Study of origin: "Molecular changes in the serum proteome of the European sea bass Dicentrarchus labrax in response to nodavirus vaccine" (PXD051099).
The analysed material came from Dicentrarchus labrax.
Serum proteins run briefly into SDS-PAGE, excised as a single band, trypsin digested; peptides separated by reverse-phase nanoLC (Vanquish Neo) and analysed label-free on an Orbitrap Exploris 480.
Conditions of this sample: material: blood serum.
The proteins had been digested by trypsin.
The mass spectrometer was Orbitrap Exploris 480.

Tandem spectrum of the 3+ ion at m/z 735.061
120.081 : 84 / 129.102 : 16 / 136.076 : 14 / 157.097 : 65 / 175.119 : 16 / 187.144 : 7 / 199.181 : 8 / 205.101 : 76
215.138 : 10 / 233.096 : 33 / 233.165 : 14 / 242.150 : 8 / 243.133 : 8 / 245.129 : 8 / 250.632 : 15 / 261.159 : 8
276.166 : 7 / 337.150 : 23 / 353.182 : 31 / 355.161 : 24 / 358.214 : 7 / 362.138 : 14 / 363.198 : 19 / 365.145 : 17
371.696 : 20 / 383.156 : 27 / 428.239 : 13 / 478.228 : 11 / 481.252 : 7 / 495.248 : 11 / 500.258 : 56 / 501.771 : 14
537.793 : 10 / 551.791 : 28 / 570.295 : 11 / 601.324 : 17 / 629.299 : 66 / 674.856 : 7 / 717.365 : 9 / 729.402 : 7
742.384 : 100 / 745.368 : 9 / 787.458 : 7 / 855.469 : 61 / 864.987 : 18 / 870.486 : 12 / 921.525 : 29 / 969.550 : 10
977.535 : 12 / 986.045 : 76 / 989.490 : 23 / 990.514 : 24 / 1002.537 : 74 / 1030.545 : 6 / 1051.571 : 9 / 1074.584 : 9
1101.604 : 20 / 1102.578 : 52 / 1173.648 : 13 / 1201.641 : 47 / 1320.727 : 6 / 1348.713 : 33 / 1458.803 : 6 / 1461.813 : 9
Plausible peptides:
1) TMELNRPFLVFILEHSTR	near certain
Modifications: none
Formula: C100H159N27O27S
Monoisotopic mass: 2202.1619 Da
Share of listed intensity explained: 76%
Backbone bonds with an ion: 15 of 17
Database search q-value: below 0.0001
From protein: Serpin domain-containing protein (LOC127368456, A0A8C4H2Q1)
Position in protein: 380-397
Order not fixed by the main ion series: N5-R6, P7-F8
Matched peaks:
120.081 : 84 imm. F / 129.102 : 16 ? / 136.076 : 14 ? / 157.097 : 65 ? / 175.119 : 16 y1 / 187.144 : 7 ? / 199.181 : 8 ? / 205.101 : 76 a2
215.138 : 10 int. EL-CO / 233.096 : 33 b2 / 233.165 : 14 int. FL-CO / 242.150 : 8 ? / 243.133 : 8 int. EL / 245.129 : 8 int. PF / 250.632 : 15 y4++ / 261.159 : 8 int. FL
276.166 : 7 y2 / 337.150 : 23 ? / 353.182 : 31 ? / 355.161 : 24 ? / 358.214 : 7 int. PFL / 362.138 : 14 b3 / 363.198 : 19 y3 / 365.145 : 17 ?
371.696 : 20 y6++ / 383.156 : 27 ? / 428.239 : 13 y7++ / 478.228 : 11 ? / 481.252 : 7 ? / 495.248 : 11 b8++ / 500.258 : 56 y4 / 501.771 : 14 y8++
537.793 : 10 ? / 551.791 : 28 b9++ / 570.295 : 11 ? / 601.324 : 17 b10++ / 629.299 : 66 y5 / 674.856 : 7 b11++ / 717.365 : 9 ? / 729.402 : 7 ?
742.384 : 100 y6 / 745.368 : 9 b6 / 787.458 : 7 ? / 855.469 : 61 y7 / 864.987 : 18 y14++ / 870.486 : 12 ? / 921.525 : 29 y15++ / 969.550 : 10 ?
977.535 : 12 y16-NH3++ / 986.045 : 76 y16++ / 989.490 : 23 b8 / 990.514 : 24 ? / 1002.537 : 74 y8 / 1030.545 : 6 ? / 1051.571 : 9 y17++ / 1074.584 : 9 a9
1101.604 : 20 y9 / 1102.578 : 52 b9 / 1173.648 : 13 a10 / 1201.641 : 47 b10 / 1320.727 : 6 ? / 1348.713 : 33 b11 / 1458.803 : 6 y12 / 1461.813 : 9 ?